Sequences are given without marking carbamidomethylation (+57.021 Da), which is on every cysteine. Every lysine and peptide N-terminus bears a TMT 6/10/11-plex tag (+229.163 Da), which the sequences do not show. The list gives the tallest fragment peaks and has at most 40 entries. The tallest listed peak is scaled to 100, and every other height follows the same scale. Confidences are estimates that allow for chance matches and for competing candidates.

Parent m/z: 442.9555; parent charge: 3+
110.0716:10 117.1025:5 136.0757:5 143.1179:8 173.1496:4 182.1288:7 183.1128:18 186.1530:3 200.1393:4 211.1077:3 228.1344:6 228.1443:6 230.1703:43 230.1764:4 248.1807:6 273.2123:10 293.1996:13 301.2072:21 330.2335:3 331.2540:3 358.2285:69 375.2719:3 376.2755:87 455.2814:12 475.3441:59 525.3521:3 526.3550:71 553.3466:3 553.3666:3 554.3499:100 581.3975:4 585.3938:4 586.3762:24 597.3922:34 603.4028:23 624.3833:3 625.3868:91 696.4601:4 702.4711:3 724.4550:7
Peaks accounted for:
mz,ion
554.3499,b4
625.3868,b5
376.2755,y1
526.3550,a4
358.2285,b2
475.3441,y2
230.1703,whole tag
597.3922,a5
586.3762,y3-17
603.4028,y3
301.2072,b1
455.2814,b3
273.2123,a1
724.4550,b6
228.1344,internal-VQ
200.1393,internal-VQ-28
585.3938,y3-18
696.4601,a6
330.2335,a2
702.4711,y4
Shortlist: {"AGPVAVQVK": 0.99}
Elemental formula: C55[13C]8H109N13[15N]2O15
Monoisotopic mass: 1325.8437 Da
Error: +0.8 ppm
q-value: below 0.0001
Neutral mass: 1325.845 Da
Order taken from the database: none

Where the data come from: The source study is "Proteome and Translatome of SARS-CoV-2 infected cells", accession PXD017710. The sample is from Homo sapiens. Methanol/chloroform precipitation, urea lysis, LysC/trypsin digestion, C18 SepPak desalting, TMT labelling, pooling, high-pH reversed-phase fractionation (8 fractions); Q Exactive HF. Digestion of the proteins employed trypsin. The measurements used Q Exactive HF as the mass spectrometer and HCD for fragmentation.